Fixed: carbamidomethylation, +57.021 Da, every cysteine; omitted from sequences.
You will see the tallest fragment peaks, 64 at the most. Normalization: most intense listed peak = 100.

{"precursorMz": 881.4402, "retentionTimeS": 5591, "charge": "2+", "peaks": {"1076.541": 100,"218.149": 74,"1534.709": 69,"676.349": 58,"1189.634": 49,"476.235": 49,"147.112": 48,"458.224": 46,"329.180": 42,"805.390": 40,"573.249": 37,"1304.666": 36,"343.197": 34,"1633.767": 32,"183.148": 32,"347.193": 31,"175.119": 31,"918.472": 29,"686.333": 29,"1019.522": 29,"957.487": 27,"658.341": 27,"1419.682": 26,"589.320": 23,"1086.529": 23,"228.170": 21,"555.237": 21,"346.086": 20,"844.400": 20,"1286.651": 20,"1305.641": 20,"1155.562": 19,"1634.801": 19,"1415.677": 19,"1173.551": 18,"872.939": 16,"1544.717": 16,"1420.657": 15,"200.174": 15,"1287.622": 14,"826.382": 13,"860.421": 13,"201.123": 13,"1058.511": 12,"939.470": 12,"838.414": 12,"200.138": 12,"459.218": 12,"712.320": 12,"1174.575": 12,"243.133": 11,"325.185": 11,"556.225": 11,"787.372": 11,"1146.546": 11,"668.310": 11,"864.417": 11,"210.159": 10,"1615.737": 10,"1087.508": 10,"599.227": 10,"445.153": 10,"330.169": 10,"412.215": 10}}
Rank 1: KVDDDLGTIESLEEAK
P(correct): 0.99
PTMs: none; Formula: C74H124N18O31; Calculated mass: 1760.8680 Da; Precursor error: -1.2 ppm; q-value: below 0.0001; Measured neutral mass: 1760.866 Da
Assigned peaks: 147.112 -> y1; 200.138 -> y2-18; 200.174 -> a2; 201.123 -> y2-17; 210.159 -> b2-18; 218.149 -> y2; 228.170 -> b2; 243.133 -> internal IE; 325.185 -> b3-18; 329.180 -> y3-18; 330.169 -> y3-17; 343.197 -> b3; 346.086 -> internal DDD; 347.193 -> y3; 445.153 -> internal VDDD; 458.224 -> b4; 476.235 -> y4; 555.237 -> b5-18; 556.225 -> b5-17; 573.249 -> b5; 589.320 -> y5; 658.341 -> y6-18; 676.349 -> y6; 686.333 -> b6; 787.372 -> y7-18; 805.390 -> y7; 826.382 -> b8-18; 844.400 -> b8; 918.472 -> y8; 939.470 -> b9-18; 957.487 -> b9; 1019.522 -> y9; 1076.541 -> y10; 1086.529 -> b10; 1155.562 -> b11-18; 1173.551 -> b11; 1189.634 -> y11; 1286.651 -> b12; 1287.622 -> y12-17; 1304.666 -> y12; 1415.677 -> b13; 1419.682 -> y13; 1534.709 -> y14; 1544.717 -> b14; 1633.767 -> y15

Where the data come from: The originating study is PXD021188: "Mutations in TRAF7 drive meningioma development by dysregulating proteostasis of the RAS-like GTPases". Species of origin: Homo sapiens. Conditions of this sample: material: primary meningeal cells; extract: tryptic digest, total proteome. Proteins were subjected to digestion with trypsin. The instrument used was Q Exactive HF.